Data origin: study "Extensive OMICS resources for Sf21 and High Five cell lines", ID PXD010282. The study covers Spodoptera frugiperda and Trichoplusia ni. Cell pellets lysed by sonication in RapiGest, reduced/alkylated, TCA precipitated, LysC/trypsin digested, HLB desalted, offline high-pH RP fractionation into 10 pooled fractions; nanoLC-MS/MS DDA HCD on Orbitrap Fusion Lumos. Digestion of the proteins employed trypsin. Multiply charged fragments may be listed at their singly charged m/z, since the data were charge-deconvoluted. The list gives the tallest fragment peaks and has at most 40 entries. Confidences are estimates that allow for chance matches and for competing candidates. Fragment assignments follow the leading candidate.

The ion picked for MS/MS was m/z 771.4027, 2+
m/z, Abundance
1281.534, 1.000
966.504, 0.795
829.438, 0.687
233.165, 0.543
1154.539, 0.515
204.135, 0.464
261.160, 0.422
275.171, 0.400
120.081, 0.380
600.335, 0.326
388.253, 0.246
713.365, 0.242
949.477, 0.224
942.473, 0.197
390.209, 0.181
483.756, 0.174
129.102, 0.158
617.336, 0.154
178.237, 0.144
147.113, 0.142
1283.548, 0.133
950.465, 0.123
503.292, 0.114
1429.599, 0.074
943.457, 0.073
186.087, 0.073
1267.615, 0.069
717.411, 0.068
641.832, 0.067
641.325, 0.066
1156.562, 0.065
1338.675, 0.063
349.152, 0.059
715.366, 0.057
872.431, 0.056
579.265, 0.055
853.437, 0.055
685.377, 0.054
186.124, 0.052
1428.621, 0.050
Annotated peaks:
m/z 147.11: y1 +K
m/z 204.14: y2 +G
m/z 275.17: y3 +A
m/z 388.25: y4 +I
m/z 503.29: y5 +D
m/z 600.34: y6 +P
m/z 829.44: y9 +GTA
m/z 966.50: y10 +H
m/z 483.76: y10²⁺
m/z 641.33: y13²⁺ +ESV
m/z 261.16: b2 +LF
m/z 390.21: b3 +E
m/z 713.37: b6 +SVH
m/z 942.47: b9 +GTA
m/z 1154.54: b11 +PD
m/z 1267.62: b12 +I
m/z 1338.68: b13 +A
m/z 129.10: y1-H2O
m/z 186.12: y2-H2O
m/z 949.48: y10-NH3
m/z 853.44: b8-H2O
m/z 233.17: a2
m/z 120.08: immonium F
m/z 641.83: y13²⁺ iso1
Best match: LFESVHGTAPDIAGK
Confidence in the match: confident
Theoretical neutral mass: 1540.7886 Da
Error: +1.5 ppm